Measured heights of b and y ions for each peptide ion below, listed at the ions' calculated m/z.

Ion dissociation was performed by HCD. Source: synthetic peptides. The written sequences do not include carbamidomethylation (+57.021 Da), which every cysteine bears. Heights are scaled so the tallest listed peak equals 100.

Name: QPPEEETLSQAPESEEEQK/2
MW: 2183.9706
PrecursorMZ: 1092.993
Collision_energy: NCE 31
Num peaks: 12
147.11 10 y1
275.17 19 y2
404.21 12 y3
533.26 16 y4
662.30 6 y5
749.33 21 y6
975.43 100 y8
1046.46 37 y9
1174.52 12 y10
1210.56 6 b11
1261.55 34 y11
1374.64 14 y12

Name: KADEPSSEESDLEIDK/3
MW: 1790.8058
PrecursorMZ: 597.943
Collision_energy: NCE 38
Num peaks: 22
147.11 46 y1
200.14 5 b2
262.14 100 y2
271.13 2 b5²⁺
314.65 1 b6²⁺
315.17 20 b3
358.17 29 b7²⁺
375.22 74 y3
444.21 84 b4
504.27 50 y4
541.26 8 b5
617.35 51 y5
628.29 25 b6
715.33 28 b7
732.38 29 y6
819.41 55 y7
844.37 31 b8
948.45 24 y8
973.41 8 b9
1077.49 5 y9
1164.53 3 y10
1175.47 6 b11

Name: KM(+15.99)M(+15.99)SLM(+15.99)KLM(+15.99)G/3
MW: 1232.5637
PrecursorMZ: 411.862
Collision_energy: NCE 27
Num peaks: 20
212.09 3 b3²⁺
223.07 11 y2
255.61 10 b4²⁺
276.14 22 b2
306.15 3 y5²⁺
312.15 2 b5²⁺
336.16 9 y3
362.69 3 y6²⁺
385.67 2 b6²⁺
423.17 13 b3
449.71 4 b7²⁺
464.25 24 y4
506.26 26 b8²⁺
510.21 86 b4
611.29 100 y5
623.29 10 b5
724.37 4 y6
770.32 5 b6
811.41 1 y7
898.42 2 b7

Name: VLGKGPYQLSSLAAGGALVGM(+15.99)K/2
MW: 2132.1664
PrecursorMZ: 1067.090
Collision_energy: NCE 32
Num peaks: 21
147.11 27 y1
213.16 30 b2
270.18 15 b3
294.15 24 y2
351.17 100 y3
398.28 26 b4
450.24 52 y4
455.30 52 b5
563.32 26 y5
691.38 20 y7
715.41 20 b7
748.40 23 y8
819.44 34 y9
843.47 17 b8
890.48 25 y10
932.50 19 y19²⁺
956.56 32 b9
961.01 18 y20²⁺
1090.59 22 y12
1177.62 30 y13
1735.90 15 y18

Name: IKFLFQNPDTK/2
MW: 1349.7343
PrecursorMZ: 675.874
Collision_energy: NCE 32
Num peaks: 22
147.11 10 y1
242.19 42 b2
248.16 53 y2
363.19 4 y3
389.25 38 b3
460.24 66 y4
481.75 1 y8²⁺
502.34 5 b4
555.28 2 y9²⁺
574.28 30 y5
619.33 36 y10²⁺
649.41 3 b5
702.34 18 y6
777.47 3 b6
849.41 61 y7
891.51 5 b7
962.49 49 y8
988.56 1 b8
1103.59 9 b9
1109.56 100 y9
1204.64 1 b10
1237.66 3 y10

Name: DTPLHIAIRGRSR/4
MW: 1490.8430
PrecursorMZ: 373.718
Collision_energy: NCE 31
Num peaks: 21
175.12 27 y1
217.08 10 b2
238.14 1 y4²⁺
262.15 2 y2
272.50 2 y7³⁺
310.20 8 y8³⁺
316.19 1 y5²⁺
339.18 2 b6²⁺
339.87 1 b9³⁺
355.88 100 y9³⁺
372.73 1 y6²⁺
393.58 46 y10³⁺
408.25 22 y7²⁺
418.25 1 y3
425.93 49 y11³⁺
427.22 1 b4
459.61 1 y12³⁺
464.79 47 y8²⁺
475.27 1 y4
533.32 58 y9²⁺
589.87 21 y10²⁺

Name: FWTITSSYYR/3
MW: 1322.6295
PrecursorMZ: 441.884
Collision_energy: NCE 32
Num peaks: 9
175.12 100 y1
334.15 40 b2
338.18 88 y2
435.20 22 b3
501.25 63 y3
588.28 24 y4
675.31 33 y5
776.36 34 y6
889.44 8 y7

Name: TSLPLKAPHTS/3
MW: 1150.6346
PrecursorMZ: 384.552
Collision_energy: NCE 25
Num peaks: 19
189.09 15 b2
207.10 11 y2
221.11 1 y4²⁺
256.63 2 y5²⁺
302.17 1 b3
320.67 3 y6²⁺
344.16 7 y3
377.22 2 y7²⁺
399.22 2 b4
425.74 100 y8²⁺
441.21 17 y4
473.28 13 b9²⁺
482.28 16 y9²⁺
512.25 11 y5
525.80 11 y10²⁺
640.34 19 y6
711.44 1 b7
753.43 9 y7
850.48 17 y8

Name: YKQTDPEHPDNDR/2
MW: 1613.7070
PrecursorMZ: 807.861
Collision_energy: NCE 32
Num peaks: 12
175.12 16 y1
292.17 20 b2
404.19 18 y3
420.22 23 b3
490.22 13 y8²⁺
616.27 40 y5
636.30 26 b5
753.33 19 y6
979.42 100 y8
999.45 16 b8
1094.45 14 y9
1195.50 23 y10

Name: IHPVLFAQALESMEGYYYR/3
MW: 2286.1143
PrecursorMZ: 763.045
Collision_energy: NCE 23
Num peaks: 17
175.12 19 y1
251.15 21 b2
338.18 13 y2
453.76 51 b8²⁺
489.28 76 b9²⁺
501.25 36 y3
545.82 17 b10²⁺
610.35 51 b11²⁺
653.86 40 b12²⁺
721.33 100 y5
783.90 22 b14²⁺
812.41 21 b15²⁺
850.37 81 y6
977.56 48 b9
981.41 30 y7
1068.45 66 y8
1197.49 48 y9

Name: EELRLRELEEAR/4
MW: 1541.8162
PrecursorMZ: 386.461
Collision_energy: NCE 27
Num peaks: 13
175.12 49 y1
246.16 100 y2
375.20 91 y3
391.22 24 y9³⁺
399.24 8 b6²⁺
428.92 36 y10³⁺
471.93 27 y11³⁺
504.24 14 y4
508.28 4 y8²⁺
520.30 3 b8²⁺
584.82 3 b9²⁺
586.33 18 y9²⁺
617.33 2 y5

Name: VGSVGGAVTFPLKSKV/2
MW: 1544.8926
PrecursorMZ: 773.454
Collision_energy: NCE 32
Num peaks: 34
118.09 1 y1
157.10 22 b2
244.13 65 b3
246.18 15 y2
333.21 25 y3
343.20 5 b4
400.22 3 b5
457.24 2 b6
461.31 29 y4
509.82 2 y9²⁺
528.28 14 b7
545.34 2 y10²⁺
573.85 2 y11²⁺
574.39 4 y5
602.36 13 y12²⁺
627.35 6 b8
651.89 9 y13²⁺
671.45 100 y6
695.41 6 y14²⁺
714.91 6 b15²⁺
723.92 14 y15²⁺
728.39 2 b9
818.51 29 y7
875.46 3 b10
919.56 49 y8
1018.63 30 y9
1089.67 14 y10
1146.69 29 y11
1203.71 83 y12
1213.69 1 b13
1300.73 2 b14
1302.78 6 y13
1389.81 2 y14
1446.83 2 y15